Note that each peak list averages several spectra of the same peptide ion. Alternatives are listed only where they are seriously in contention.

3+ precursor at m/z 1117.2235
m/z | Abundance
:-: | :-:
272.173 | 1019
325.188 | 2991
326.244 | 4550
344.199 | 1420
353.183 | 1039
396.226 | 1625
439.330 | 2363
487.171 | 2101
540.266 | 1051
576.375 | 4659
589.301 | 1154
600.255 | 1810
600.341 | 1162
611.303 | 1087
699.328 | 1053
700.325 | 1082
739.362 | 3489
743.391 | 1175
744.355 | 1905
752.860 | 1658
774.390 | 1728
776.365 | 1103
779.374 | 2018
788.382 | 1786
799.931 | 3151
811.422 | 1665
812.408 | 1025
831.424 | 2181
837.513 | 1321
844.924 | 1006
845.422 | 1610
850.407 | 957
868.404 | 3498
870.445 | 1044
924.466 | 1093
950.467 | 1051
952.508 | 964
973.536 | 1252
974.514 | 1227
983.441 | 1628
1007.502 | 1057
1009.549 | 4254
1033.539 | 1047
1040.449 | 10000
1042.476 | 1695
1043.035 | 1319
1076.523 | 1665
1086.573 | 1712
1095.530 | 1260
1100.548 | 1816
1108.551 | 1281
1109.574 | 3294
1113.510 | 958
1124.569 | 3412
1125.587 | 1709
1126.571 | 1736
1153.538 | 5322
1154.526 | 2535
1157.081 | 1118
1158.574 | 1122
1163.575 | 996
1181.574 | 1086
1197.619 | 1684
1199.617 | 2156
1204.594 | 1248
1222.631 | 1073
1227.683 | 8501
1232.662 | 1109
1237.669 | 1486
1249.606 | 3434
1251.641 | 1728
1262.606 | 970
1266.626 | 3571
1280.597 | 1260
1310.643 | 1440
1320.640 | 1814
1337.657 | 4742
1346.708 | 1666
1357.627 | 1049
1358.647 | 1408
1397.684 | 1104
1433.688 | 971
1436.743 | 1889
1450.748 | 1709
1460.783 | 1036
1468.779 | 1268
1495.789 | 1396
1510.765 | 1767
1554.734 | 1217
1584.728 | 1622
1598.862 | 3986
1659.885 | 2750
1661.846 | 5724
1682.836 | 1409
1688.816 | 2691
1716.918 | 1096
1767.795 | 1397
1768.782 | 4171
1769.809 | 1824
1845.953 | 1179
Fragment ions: 540.27 is y4; 611.30 is y5 +A; 739.36 is y7 +GA; 868.40 is y8 +E; 983.44 is y9 +D; 1040.45 is y10 +G; 1153.54 is y11 +L; 1266.63 is y12 +L; 1337.66 is y13 +A; 1436.74 is y14 +V; 1661.85 is y16 +PQ; 831.42 is y16^2+; 1845.95 is y18 +AL; 1181.57 is b10; 1280.60 is b11 +V; 752.86 is b13^2+ +HS; 788.38 is b14^2+ +A; 1688.82 is b15 +L; 844.92 is b15^2+; 850.41 is y8-H2O; 1249.61 is y12-NH3; 1320.64 is y13-NH3; 774.39 is y15-NH3^2+; 1076.52 is b9-H2O; 1262.61 is b11-H2O; 700.33 is b12-H2O^2+; 744.36 is b13-NH3^2+; 779.37 is b14-H2O^2+; 1033.54 is b19-H2O^2+; 325.19 is int. PQV; 396.23 is int. PQVA; 845.42 is b15^2+ M+1; 1154.53 is y11 M+1
Candidates:
1. AIFNDEEKFSVHSALPQVALLGDEGAANHNR (0.99)
Molecular formula: C146H225N43O48 | Protein: N-succinylarginine dihydrolase (astB, P76216) | Position in protein: 151-181 | Species: Escherichia coli

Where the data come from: Species: Escherichia coli. How were the ions fragmented? By HCD.